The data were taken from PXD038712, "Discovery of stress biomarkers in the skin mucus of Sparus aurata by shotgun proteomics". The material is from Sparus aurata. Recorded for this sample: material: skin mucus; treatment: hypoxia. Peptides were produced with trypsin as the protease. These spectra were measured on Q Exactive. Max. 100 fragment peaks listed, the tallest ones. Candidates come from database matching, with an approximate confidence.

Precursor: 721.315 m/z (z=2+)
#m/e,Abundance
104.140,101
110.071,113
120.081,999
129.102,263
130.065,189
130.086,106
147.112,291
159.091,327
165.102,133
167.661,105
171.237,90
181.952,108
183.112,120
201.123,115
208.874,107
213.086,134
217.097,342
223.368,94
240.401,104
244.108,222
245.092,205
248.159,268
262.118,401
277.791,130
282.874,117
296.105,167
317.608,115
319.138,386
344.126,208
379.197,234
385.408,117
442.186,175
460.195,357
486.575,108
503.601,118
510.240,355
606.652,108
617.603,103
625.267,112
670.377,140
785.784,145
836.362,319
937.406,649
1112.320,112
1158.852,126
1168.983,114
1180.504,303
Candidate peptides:
1. FNGWTNPDMMTK | 0.99
Modified residues: none; Monoisotopic mass: 1440.6166 Da; Matched intensity: 59%; Backbone bonds with an ion: 9 of 11; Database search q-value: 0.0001; From protein: Serpin B6 (LOC115569722, A0A671Z2S3); Residues: 321-332; Taxon: Sparus aurata; Observed mass: 1440.615 Da; Order taken from the database: F1-N2, N6-P7
Annotation:
120.081 → immonium F
129.102 → y(1)-H2O
130.086 → y(1)-NH3
147.112 → y(1)
159.091 → immonium W
213.086 → int PD
244.108 → b(2)-H2O
245.092 → b(2)-NH3
248.159 → y(2)
262.118 → b(2)
319.138 → b(3)
344.126 → int PDM
379.197 → y(3)
510.240 → y(4)
625.267 → y(5)
836.362 → y(7)
937.406 → y(8)
1180.504 → y(10)